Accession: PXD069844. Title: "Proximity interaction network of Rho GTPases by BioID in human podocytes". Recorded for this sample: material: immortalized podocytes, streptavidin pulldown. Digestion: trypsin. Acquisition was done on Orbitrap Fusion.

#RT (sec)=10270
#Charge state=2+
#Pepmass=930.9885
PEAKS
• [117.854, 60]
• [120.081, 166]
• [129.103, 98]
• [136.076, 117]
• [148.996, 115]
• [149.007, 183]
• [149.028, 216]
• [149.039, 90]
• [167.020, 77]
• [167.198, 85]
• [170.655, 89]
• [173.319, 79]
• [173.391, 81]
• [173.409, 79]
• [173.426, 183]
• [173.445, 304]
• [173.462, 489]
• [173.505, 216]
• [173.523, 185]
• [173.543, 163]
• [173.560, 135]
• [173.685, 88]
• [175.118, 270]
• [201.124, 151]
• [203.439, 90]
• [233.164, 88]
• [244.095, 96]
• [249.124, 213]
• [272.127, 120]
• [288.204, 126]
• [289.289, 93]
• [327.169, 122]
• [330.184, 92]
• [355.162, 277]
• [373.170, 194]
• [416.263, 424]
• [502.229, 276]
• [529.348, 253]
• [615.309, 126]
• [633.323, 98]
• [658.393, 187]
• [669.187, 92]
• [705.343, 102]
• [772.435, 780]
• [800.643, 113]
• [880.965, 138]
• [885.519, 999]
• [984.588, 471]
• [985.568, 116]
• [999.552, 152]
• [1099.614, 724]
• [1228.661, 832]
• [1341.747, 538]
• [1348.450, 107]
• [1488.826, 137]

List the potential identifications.
1. GDVTFLEDVLNEIQLR - secure, 99%

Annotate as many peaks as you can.
120.081 imm F; 175.118 y1; 201.124 int. VT; 244.095 int. NE; 249.124 int. TF; 272.127 b3; 288.204 y2; 355.162 b4-H2O; 373.170 b4; 416.263 y3; 502.229 b5-H2O; 529.348 y4; 615.309 b6-H2O; 633.323 b6; 658.393 y5; 772.435 y6; 885.519 y7; 984.588 y8; 1099.614 y9; 1228.661 y10; 1341.747 y11; 1488.826 y12